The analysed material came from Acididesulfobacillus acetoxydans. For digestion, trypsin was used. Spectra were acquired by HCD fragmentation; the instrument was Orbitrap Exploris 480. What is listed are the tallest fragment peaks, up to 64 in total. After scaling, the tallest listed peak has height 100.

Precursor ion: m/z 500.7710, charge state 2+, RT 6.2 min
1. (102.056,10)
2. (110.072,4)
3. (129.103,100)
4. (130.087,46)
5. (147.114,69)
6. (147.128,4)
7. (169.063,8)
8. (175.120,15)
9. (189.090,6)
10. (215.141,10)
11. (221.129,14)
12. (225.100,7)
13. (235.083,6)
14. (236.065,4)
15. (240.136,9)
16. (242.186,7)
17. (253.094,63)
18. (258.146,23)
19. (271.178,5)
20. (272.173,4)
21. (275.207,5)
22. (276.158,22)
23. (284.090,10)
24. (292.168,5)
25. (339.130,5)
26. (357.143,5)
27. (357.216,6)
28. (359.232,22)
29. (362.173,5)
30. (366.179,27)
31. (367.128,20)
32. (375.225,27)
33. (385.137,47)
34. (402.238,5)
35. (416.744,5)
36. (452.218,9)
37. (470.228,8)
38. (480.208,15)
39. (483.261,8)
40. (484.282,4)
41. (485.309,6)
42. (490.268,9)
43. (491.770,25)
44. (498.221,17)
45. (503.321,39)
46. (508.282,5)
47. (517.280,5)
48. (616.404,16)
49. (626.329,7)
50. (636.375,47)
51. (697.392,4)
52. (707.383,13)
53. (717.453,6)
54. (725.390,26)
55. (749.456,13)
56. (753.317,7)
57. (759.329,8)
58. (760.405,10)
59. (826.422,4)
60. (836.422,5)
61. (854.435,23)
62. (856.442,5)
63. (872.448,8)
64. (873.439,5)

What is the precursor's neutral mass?
999.527 Da = 2 × (m/z − 1.00728).

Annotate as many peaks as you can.
y1 = 147.11, y2 = 276.16, y3 = 375.23, y4 = 503.32, y5 = 616.40, y6 = 717.45, y6^2 = 359.23, y7^2 = 416.74, b2 = 169.06, b3 = 284.09, b4 = 385.14, b5 = 498.22, b7 = 725.39, b8 = 854.44, y1-18 = 129.10, y1-17 = 130.09, y2-18 = 258.15, y3-18 = 357.22, y4-18 = 485.31, b4-18 = 367.13, b5-18 = 480.21, b7-18 = 707.38, b8-18 = 836.42, a4 = 357.14, a5 = 470.23, a7 = 697.39, prec-18^2 = 491.77, int TL = 215.14, int LK = 242.19, E immonium = 102.06

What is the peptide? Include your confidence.
1. (pyro)-QGDTLKVEK, probability 0.99

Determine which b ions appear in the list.
b2, b3, b4, b5, b7 and b8.

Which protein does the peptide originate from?
Large ribosomal subunit protein bL21 (rplU, A0A8S0WKJ6), residues 16 to 24.